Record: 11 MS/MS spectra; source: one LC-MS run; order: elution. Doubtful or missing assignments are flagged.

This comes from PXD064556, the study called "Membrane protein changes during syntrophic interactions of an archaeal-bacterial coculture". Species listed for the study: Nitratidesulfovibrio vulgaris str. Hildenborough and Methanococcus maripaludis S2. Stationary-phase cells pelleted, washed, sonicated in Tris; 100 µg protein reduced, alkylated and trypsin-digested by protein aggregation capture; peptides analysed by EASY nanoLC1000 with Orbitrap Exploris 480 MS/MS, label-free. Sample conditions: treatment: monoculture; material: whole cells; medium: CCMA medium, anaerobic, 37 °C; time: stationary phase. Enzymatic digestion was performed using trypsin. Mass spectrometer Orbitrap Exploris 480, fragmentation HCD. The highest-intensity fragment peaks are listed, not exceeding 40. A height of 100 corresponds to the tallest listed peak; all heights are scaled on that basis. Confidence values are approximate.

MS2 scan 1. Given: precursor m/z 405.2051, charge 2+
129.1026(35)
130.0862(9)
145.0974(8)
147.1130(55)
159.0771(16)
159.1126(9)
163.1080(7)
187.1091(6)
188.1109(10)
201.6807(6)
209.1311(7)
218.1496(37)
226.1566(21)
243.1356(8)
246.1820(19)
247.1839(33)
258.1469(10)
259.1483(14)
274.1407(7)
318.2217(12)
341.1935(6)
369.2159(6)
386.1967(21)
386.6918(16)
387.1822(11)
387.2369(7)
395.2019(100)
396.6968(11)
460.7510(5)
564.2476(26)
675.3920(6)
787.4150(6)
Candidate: none found
Precursor neutral mass: 808.396 Da

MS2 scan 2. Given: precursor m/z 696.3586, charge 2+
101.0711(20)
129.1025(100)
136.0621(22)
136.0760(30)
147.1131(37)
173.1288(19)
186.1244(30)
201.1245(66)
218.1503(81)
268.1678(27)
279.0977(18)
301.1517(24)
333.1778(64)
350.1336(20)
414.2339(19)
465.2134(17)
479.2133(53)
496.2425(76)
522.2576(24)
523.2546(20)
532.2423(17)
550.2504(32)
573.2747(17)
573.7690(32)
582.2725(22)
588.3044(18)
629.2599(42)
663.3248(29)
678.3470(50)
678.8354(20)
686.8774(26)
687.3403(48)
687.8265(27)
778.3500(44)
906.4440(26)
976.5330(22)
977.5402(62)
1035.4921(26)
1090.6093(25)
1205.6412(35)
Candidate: unidentified
Precursor neutral mass: 1390.703 Da

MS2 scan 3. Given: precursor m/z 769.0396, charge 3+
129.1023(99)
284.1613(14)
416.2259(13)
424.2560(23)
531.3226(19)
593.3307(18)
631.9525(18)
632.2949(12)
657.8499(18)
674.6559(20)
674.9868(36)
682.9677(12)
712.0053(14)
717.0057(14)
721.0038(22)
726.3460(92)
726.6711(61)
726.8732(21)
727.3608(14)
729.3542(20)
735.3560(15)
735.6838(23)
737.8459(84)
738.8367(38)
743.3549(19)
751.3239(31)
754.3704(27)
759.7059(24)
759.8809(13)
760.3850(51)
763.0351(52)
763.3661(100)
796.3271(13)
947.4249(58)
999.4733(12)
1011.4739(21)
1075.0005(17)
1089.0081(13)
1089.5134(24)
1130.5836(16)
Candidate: none found
Precursor neutral mass: 2304.097 Da

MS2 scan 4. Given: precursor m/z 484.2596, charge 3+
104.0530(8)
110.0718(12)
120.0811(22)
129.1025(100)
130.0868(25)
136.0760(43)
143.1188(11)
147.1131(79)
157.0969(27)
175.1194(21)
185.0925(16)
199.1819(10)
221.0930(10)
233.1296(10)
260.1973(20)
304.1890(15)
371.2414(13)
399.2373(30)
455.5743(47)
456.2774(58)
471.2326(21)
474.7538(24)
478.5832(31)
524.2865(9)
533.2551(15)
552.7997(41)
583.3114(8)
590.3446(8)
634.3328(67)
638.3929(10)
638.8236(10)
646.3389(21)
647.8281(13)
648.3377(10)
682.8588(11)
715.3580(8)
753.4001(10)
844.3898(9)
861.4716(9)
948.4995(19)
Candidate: REQGPFEYLRR, probability 90%
Elemental formula: C64H99N21O18
Error: +6.4 ppm
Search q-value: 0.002
Precursor neutral mass: 1449.757 Da
Peak identities: y1 (175.1194), y4²⁺ (304.1890), y9²⁺ (583.3114), y10²⁺ (647.8281), b4 (471.2326), b6 (715.3580), b7 (844.3898), b10²⁺ (638.8236), y4-NH3 (590.3446), parent-NH3³⁺ (478.5832), Imm-F (120.0811), Imm-Y (136.0760)

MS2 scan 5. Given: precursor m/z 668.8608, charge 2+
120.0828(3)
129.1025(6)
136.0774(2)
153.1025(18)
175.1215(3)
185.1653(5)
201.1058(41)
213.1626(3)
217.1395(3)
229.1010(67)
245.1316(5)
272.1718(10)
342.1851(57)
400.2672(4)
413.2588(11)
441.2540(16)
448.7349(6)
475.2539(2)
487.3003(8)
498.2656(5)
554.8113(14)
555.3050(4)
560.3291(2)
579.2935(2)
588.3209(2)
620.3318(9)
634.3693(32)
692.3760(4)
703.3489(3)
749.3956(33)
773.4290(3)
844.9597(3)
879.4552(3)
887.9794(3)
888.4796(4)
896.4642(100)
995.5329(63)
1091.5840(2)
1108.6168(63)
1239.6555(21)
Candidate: no peptide assigned
Precursor neutral mass: 1335.707 Da

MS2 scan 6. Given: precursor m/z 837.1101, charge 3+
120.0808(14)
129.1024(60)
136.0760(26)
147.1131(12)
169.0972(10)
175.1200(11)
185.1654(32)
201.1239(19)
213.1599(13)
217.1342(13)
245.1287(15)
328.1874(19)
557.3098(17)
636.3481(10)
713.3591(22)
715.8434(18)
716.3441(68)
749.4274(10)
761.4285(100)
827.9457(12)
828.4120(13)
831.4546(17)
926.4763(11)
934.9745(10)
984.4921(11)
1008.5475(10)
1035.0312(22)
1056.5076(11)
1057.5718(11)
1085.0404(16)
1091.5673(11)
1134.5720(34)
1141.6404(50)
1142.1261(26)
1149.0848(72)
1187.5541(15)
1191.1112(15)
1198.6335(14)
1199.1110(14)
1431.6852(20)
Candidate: unknown
Precursor neutral mass: 2508.308 Da

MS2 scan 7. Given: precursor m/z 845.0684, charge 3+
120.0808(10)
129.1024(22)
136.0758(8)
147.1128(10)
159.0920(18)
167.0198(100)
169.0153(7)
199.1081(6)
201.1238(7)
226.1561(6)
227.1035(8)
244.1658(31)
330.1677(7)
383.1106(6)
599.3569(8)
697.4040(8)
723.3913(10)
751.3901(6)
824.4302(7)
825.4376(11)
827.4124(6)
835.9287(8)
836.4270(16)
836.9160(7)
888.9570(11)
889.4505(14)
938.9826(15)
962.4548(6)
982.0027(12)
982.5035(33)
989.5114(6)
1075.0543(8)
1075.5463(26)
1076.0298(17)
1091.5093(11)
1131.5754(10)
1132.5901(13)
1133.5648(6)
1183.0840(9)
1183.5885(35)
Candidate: none found
Precursor neutral mass: 2532.183 Da

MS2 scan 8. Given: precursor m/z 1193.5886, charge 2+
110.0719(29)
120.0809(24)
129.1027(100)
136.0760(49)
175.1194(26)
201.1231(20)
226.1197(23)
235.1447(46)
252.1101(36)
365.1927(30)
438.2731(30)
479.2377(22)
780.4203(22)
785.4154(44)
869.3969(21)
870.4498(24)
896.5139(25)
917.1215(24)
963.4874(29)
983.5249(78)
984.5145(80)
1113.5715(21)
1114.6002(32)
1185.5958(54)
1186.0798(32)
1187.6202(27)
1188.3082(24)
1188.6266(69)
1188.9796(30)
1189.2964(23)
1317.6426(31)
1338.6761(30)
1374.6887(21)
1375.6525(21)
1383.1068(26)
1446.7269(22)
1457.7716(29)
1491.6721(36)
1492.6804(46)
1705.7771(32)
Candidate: unknown
Precursor neutral mass: 2385.163 Da

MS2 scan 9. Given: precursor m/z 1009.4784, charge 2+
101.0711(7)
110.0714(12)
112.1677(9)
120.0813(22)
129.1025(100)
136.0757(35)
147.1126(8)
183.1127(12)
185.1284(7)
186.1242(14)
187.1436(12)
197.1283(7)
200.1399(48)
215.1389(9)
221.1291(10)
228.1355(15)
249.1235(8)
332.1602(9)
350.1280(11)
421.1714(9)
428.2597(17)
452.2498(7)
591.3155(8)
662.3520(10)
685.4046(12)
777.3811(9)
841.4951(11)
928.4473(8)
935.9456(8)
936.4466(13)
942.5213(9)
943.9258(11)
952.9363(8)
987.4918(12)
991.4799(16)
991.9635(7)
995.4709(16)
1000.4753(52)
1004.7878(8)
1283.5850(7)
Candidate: no reliable match
Precursor neutral mass: 2016.942 Da

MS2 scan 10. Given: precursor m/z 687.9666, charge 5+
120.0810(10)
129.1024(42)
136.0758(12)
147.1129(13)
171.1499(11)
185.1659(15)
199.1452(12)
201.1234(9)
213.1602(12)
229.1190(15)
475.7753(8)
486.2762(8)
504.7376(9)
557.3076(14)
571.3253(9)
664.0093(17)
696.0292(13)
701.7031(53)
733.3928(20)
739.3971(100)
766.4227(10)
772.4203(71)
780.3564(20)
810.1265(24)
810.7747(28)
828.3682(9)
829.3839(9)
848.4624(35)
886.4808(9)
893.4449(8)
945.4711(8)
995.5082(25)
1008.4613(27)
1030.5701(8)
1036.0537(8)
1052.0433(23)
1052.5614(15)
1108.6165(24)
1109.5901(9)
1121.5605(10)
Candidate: no confident match
Precursor neutral mass: 3434.797 Da

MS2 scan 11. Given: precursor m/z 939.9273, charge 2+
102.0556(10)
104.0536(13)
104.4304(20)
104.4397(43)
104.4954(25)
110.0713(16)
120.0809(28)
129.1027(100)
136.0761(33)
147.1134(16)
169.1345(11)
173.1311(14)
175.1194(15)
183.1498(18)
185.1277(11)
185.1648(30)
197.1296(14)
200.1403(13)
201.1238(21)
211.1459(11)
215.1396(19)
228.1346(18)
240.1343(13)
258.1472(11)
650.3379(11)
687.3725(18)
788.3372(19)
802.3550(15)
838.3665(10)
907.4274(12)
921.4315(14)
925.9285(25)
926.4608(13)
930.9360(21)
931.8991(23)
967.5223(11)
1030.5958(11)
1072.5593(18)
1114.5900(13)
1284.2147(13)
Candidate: none found
Precursor neutral mass: 1877.840 Da